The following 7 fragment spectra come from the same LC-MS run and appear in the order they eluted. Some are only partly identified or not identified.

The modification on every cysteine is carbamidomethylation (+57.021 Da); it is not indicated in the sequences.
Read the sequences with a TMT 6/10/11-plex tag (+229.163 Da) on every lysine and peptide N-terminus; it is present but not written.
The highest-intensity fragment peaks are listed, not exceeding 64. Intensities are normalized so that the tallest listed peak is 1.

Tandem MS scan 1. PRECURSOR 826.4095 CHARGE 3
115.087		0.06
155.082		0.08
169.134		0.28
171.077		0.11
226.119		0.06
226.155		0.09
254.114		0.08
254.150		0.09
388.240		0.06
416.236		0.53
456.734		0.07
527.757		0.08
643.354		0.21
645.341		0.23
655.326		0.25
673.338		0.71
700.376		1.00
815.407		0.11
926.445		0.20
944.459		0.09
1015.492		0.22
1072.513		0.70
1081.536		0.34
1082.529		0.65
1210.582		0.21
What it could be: no reliable match

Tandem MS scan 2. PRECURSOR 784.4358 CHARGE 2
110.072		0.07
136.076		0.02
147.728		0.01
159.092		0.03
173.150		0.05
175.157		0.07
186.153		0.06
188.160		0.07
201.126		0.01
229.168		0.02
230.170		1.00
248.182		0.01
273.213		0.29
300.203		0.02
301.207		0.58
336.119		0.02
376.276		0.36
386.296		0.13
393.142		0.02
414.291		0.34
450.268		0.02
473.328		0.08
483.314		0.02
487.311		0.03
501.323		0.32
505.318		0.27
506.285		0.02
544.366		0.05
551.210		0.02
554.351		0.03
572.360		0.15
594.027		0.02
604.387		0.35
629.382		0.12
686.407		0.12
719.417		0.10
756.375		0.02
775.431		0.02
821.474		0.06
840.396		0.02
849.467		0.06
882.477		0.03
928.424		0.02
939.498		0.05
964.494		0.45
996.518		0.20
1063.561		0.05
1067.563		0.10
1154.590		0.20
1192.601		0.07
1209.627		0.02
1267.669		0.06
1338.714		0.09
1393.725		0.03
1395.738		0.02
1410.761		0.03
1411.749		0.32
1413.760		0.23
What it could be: {"ALSAGGYDVEK": "99%"}
Ions assigned:
110.072		0.07 [none]
136.076		0.02 [immonium Y]
147.728		0.01 [none]
159.092		0.03 [none]
173.150		0.05 [none]
175.157		0.07 [none]
186.153		0.06 [none]
188.160		0.07 [none]
201.126		0.01 [none]
229.168		0.02 [none]
230.170		1.00 [cleaved tag]
248.182		0.01 [none]
273.213		0.29 [a1]
300.203		0.02 [none]
301.207		0.58 [b1]
336.119		0.02 [internal GYD]
376.276		0.36 [y1]
386.296		0.13 [a2]
393.142		0.02 [internal GGYD]
414.291		0.34 [b2]
450.268		0.02 [none]
473.328		0.08 [a3]
483.314		0.02 [b3-H2O]
487.311		0.03 [y2-H2O]
501.323		0.32 [b3]
505.318		0.27 [y2]
506.285		0.02 [none]
544.366		0.05 [a4]
551.210		0.02 [none]
554.351		0.03 [b4-H2O]
572.360		0.15 [b4]
594.027		0.02 [none]
604.387		0.35 [y3]
629.382		0.12 [b5]
686.407		0.12 [b6]
719.417		0.10 [y4]
756.375		0.02 [none]
775.431		0.02 [parent-H2O++]
821.474		0.06 [a7]
840.396		0.02 [none]
849.467		0.06 [b7]
882.477		0.03 [y5]
928.424		0.02 [none]
939.498		0.05 [y6]
964.494		0.45 [b8]
996.518		0.20 [y7]
1063.561		0.05 [b9]
1067.563		0.10 [y8]
1154.590		0.20 [y9]
1192.601		0.07 [b10]
1209.627		0.02 [none]
1267.669		0.06 [y10]
1338.714		0.09 [none]
1393.725		0.03 [none]
1395.738		0.02 [none]
1410.761		0.03 [none]
1411.749		0.32 [none]
1413.760		0.23 [none]

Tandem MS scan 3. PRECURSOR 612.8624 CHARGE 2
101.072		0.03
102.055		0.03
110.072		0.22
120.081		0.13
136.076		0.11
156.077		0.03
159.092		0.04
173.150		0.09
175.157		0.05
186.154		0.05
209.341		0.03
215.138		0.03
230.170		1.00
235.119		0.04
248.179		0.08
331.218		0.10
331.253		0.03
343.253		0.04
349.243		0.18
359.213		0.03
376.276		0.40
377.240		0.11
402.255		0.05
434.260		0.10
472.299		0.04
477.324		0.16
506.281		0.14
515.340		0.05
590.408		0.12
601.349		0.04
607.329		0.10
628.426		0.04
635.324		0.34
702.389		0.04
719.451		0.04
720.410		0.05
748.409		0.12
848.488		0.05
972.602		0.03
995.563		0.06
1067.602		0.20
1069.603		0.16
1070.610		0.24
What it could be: unidentified

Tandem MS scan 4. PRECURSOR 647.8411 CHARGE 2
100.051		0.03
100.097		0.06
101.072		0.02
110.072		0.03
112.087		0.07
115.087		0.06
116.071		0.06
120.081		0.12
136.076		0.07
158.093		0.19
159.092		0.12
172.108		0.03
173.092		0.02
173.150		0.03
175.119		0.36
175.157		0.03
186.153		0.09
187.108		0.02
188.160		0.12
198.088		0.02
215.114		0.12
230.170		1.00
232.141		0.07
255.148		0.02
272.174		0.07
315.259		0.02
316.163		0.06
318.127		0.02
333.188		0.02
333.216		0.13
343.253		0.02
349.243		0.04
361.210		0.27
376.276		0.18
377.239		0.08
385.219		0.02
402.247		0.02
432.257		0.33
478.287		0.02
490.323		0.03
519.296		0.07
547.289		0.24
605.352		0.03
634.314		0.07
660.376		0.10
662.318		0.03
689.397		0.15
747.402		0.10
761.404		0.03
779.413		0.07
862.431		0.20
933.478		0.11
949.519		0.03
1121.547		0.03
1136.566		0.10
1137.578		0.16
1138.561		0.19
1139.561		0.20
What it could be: not identified
Part of the spectrum fits: FLDSSIGIGR (2+), giving 175.119 is y1, 232.141 is y2, 402.247 is y4, 490.323 is b2, 605.352 is b3, 689.397 is y7, 779.413 is b5, 949.519 is b7

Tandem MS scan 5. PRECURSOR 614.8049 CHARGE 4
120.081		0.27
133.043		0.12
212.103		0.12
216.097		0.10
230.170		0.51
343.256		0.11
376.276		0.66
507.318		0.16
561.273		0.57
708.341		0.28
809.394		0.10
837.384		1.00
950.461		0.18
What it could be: {"SEDFELICPNTPDTTMK": "90%"}
Ions assigned:
120.081		0.27 [immonium F]
133.043		0.12 [immonium C(cam)]
212.103		0.12 [internal PN]
216.097		0.10 [internal NT]
230.170		0.51 [cleaved tag]
343.256		0.11 [none]
376.276		0.66 [y1]
507.318		0.16 [y2]
561.273		0.57 [b3]
708.341		0.28 [b4]
809.394		0.10 [a5]
837.384		1.00 [b5]
950.461		0.18 [b6]

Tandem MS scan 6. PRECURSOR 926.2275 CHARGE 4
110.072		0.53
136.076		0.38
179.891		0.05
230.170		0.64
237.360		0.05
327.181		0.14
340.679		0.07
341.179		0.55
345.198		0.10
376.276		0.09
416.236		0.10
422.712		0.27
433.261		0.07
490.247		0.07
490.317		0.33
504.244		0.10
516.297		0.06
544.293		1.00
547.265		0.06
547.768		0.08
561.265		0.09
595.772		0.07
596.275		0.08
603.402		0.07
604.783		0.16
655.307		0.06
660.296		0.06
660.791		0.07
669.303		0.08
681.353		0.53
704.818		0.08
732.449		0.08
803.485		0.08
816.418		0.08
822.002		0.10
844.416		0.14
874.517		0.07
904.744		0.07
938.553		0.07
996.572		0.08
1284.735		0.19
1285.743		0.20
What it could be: {"DAQHYYNSEAFGVDFSKPEIAAAEINK": "99%"}
Ions assigned:
110.072		0.53 [immonium H]
136.076		0.38 [immonium Y]
179.891		0.05 [none]
230.170		0.64 [cleaved tag]
237.360		0.05 [none]
327.181		0.14 [none]
340.679		0.07 [none]
341.179		0.55 [b4++]
345.198		0.10 [b1]
376.276		0.09 [y1]
416.236		0.10 [b2]
422.712		0.27 [b5++]
433.261		0.07 [none]
490.247		0.07 [none]
490.317		0.33 [y2]
504.244		0.10 [b6++]
516.297		0.06 [a3]
544.293		1.00 [b3]
547.265		0.06 [none]
547.768		0.08 [none]
561.265		0.09 [b7++]
595.772		0.07 [b8-H2O++]
596.275		0.08 [b8-H2O++ M+1]
603.402		0.07 [y3]
604.783		0.16 [b8++]
655.307		0.06 [none]
660.296		0.06 [b9-H2O++]
660.791		0.07 [b9-NH3++]
669.303		0.08 [b9++]
681.353		0.53 [b4]
704.818		0.08 [b10++]
732.449		0.08 [y4]
803.485		0.08 [y5]
816.418		0.08 [a5]
822.002		0.10 [none]
844.416		0.14 [b5]
874.517		0.07 [y6]
904.744		0.07 [none]
938.553		0.07 [y13++]
996.572		0.08 [none]
1284.735		0.19 [y10]
1285.743		0.20 [y10 M+1]

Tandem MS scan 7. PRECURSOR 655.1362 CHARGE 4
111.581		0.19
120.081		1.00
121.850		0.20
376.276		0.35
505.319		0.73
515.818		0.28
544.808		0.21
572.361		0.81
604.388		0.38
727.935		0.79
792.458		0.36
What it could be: {"KINSELPVDEVFAIVEK": "90%"}
Ions assigned:
111.581		0.19 [none]
120.081		1.00 [immonium F]
121.850		0.20 [none]
376.276		0.35 [y1]
505.319		0.73 [y2]
515.818		0.28 [b5++]
544.808		0.21 [none]
572.361		0.81 [b6++]
604.388		0.38 [y3]
727.935		0.79 [b9++]
792.458		0.36 [b10++]

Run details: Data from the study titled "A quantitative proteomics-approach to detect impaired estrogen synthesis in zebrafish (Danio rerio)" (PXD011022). The sample was prepared from Danio rerio. Zebrafish were exposed for 21 days to the aromatase inhibitor fadrozole at 0, 0.1, 1 and 10 µg/L in a fish short-term reproduction assay to link aromatase inhibition with reproductive effects. Liver and gonad proteomes of each sex were quantified by TMT-6plex, with the dose groups and replicates pooled into one multiplexed run per tissue. Recorded for this sample: material: testis; time: 21 days exposure. Proteins were digested with trypsin. The data come from Q Exactive.